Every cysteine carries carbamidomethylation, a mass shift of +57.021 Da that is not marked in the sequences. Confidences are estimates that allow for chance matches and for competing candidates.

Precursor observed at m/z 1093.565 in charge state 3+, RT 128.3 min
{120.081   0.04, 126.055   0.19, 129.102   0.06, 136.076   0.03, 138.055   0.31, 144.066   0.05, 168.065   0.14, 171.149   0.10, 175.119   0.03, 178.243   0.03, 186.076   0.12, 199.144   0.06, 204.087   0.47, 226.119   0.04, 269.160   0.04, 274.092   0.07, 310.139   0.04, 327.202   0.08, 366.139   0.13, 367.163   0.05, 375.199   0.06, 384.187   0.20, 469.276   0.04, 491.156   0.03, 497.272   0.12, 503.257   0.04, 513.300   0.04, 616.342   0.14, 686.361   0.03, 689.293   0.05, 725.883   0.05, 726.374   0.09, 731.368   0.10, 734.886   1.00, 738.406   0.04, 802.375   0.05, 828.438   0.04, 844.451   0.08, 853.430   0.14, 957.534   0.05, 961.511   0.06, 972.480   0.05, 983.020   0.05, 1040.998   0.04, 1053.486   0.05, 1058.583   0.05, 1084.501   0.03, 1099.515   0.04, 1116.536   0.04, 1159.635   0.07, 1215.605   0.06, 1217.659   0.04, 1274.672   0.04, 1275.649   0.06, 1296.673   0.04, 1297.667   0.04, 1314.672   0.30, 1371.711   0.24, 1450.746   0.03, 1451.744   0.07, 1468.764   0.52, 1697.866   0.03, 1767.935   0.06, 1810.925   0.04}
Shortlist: no reliable match
Observed mass: 3277.673 Da

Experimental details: The sample was obtained from Homo sapiens. The sample: material: intervertebral disc; extract: 4M guanidine hydrochloride extract, tryptic peptides; fraction: high pH reversed-phase fraction 2. Protease: trypsin. The instrument was Orbitrap Fusion Lumos, and the fragmentation method was HCD.